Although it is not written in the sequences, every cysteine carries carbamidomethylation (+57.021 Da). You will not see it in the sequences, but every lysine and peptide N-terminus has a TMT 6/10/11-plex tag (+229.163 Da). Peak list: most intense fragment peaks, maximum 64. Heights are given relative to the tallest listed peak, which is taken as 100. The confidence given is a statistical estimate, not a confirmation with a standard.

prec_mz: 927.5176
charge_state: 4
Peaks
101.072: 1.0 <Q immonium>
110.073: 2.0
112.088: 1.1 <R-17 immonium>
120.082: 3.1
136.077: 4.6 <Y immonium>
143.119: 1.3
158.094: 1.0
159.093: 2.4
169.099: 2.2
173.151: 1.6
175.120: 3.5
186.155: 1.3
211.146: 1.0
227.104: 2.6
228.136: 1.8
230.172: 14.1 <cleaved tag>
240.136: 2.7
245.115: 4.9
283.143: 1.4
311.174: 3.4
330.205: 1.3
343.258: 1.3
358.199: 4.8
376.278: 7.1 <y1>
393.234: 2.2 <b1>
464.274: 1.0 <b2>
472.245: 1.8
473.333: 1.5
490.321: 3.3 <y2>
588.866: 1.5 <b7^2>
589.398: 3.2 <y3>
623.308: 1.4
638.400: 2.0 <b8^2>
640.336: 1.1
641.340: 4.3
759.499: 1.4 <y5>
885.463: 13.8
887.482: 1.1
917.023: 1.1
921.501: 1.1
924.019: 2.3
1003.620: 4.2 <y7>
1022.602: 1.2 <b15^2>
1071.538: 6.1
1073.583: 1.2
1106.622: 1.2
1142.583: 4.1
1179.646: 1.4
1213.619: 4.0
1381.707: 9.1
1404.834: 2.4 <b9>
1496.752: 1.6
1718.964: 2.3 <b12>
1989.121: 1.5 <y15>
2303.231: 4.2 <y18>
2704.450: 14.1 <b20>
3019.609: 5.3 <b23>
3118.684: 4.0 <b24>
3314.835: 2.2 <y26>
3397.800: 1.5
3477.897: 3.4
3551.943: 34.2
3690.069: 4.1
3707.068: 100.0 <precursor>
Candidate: YAGQAVKVEGQELLVMREEDIMAVVNK
Match confidence: 0.99
Elemental formula: C155[13C]12H279N38[15N]3O48S2
Monoisotopic mass: 3706.0406 Da
Share of listed intensity explained: 56%
Bonds covered: 13 of 26
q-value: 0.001
Protein: Co-chaperonin GroES (groES, Q0KDR8)
Location: 70-96
Measured neutral mass: 3706.041 Da
Stretches of unproven order: G3-K7, G10-E12, L13-V15, M16-D20, I21-M22

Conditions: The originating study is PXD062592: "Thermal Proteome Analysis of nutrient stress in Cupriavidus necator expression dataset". The material is from Cupriavidus necator H16. Sample details: strain: H16; material: cells. Proteolytic enzyme: trypsin. Mass spectrometer: Q Exactive. Fragments with a clear isotope pattern were recalculated as singly charged ions.